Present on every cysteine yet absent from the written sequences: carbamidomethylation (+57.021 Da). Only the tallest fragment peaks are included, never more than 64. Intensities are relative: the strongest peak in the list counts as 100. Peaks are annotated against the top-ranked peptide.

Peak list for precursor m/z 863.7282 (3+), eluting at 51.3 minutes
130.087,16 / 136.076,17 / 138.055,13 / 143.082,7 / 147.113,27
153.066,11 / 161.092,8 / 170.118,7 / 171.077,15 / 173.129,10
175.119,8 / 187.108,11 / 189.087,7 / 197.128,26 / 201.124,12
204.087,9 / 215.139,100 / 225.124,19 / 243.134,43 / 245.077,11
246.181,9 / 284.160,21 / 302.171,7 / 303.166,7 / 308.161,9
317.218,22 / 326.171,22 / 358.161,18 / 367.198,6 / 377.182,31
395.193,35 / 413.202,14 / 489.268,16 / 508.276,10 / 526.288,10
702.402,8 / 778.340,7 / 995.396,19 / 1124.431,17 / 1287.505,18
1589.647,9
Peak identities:
147.113 → y1
246.181 → y2
317.218 → y3
489.268 → y5
778.340 → y7
995.396 → y9
1124.431 → y10
1287.505 → y11
1589.647 → y14
243.134 → b2
130.087 → y1-NH3
225.124 → b2-H2O
326.171 → b3-H2O
413.202 → b4-H2O
526.288 → b5-H2O
215.139 → a2
161.092 → TS-CO internal
171.077 → TS-H2O internal
173.129 → SL-CO internal
187.108 → VS internal
189.087 → TS internal
201.124 → SL internal
245.077 → ED internal
284.160 → LTS-H2O internal
302.171 → LTS internal
303.166 → SSK internal
358.161 → LED internal
136.076 → immonium Y
Suggested sequence: ELTSLLEDVSSKYEGCCEGDAVK [90%]
Modified residues: only the fixed ones
Molecular formula: C107H173N27O43S2
Calculated mass: 2588.1622 Da
Cleavages seen: 10 of 22

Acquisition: Taxon: Equus caballus. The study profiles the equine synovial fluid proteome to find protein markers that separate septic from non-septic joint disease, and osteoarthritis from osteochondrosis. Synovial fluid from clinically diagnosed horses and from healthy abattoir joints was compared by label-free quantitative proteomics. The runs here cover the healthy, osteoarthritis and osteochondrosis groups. Cleaved with trypsin. Spectra were acquired on Q Exactive.